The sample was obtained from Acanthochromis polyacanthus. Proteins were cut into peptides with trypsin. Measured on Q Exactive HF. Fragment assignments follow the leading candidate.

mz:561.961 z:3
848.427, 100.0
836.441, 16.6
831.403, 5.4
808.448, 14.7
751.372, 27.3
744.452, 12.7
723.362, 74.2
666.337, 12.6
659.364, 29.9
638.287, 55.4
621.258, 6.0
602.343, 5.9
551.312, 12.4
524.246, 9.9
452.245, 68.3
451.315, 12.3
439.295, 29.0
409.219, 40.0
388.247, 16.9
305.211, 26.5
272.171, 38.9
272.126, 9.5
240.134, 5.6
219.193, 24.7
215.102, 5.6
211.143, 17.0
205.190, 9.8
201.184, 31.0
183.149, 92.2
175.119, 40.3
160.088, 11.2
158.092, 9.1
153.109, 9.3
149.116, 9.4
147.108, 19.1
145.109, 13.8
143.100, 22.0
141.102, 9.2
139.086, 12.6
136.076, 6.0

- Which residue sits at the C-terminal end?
  Arginine, written R.

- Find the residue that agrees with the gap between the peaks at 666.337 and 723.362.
  The two peaks differ by 57.025; this matches glycine (G), residue mass 57.021.

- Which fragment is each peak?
  y7 848.427 | int(LP-CO) 183.149 | b4 723.362 | b1 452.245 | y5 638.287 | y1 175.119 | y3 409.219 | b4-CH4SO 659.364 | y6 751.372 | intact tag 305.211 | int(LP) 211.143 | b5 836.441 | a5 808.448 | b3 666.337 | b2 551.312 | y4 524.246 | int(VDG) 272.126 | y1-NH3 158.092 | y5-NH3 621.258 | b3-CH4SO 602.343 | int(VD) 215.102 | y7-NH3 831.403

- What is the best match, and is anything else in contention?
  1. [+304.2054]-M[+15.9949]VDGLPINDFSR, confident, 99%

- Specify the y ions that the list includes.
  y1, y3, y4, y5, y6 and y7.